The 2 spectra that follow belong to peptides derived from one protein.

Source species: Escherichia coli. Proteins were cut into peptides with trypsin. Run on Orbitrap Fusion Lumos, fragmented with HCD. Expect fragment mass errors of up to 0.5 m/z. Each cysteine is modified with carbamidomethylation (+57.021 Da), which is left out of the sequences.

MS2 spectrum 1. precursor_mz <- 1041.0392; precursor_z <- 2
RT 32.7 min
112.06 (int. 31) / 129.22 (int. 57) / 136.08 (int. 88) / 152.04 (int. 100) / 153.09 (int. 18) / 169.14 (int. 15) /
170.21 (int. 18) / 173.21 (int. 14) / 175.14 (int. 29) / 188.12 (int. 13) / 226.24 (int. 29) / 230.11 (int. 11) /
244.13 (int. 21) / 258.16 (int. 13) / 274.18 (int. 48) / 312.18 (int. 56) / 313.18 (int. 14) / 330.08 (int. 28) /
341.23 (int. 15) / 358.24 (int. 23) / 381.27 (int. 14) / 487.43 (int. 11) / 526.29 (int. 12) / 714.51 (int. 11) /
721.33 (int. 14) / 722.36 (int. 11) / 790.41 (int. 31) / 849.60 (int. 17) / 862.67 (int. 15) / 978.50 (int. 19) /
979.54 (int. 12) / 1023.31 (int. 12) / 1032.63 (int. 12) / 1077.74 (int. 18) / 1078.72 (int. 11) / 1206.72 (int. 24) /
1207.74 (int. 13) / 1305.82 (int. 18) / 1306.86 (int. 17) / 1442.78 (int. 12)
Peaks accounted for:
ion	m/z
Y immonium	136.08
y1	175.14
b2-NH3	226.24
b3-NH3	341.23
b3	358.24
b5	526.29
y6	721.33
y7	849.60
y15^2	862.67
y8	978.50
y8 iso1	979.54
y9	1077.74
y9 iso1	1078.72
y10	1206.72
y10 iso1	1207.74
y11	1305.82
y11 iso1	1306.86
Match: KNDPASYVEVEKGQLTFR (prob. 0.99)

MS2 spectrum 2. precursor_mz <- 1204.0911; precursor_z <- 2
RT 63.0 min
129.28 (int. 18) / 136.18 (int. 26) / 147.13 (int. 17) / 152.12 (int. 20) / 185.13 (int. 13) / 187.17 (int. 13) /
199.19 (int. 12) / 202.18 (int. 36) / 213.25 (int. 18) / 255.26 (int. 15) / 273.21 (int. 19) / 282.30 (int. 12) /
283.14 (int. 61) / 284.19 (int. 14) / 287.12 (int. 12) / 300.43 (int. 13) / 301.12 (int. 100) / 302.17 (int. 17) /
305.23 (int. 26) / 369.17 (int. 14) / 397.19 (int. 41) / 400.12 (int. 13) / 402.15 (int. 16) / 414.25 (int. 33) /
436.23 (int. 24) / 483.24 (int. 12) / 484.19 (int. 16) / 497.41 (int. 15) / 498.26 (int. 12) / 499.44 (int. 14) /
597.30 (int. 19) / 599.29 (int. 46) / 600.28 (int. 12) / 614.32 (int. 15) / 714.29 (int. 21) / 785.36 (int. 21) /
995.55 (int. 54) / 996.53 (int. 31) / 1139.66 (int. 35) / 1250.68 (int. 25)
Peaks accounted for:
ion	m/z
Y immonium	136.18
y1	147.13
b2-NH3	185.13
b2	202.18
a3	273.21
b3-H2O	283.14
y3-H2O	287.12
b3	301.12
y3	305.23
b4-NH3	397.19
b4	414.25
y4	436.23
y5	599.29
y5 iso1	600.28
y6	714.29
y7	785.36
y9	995.55
y9 iso1	996.53
y11	1139.66
b12-H2O	1250.68
Match: NSVLVDNGDLIQGSPLADYMSAK (prob. 0.99)

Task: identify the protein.
2',3'-cyclic-nucleotide 2'-phosphodiesterase/3'-nucleotidase (cpdB, P08331).

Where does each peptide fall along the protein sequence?
NSVLVDNGDLIQGSPLADYMSAK (68-90), KNDPASYVEVEKGQLTFR (415-432).

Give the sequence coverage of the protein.
They account for 41 of the protein's 647 residues (6%).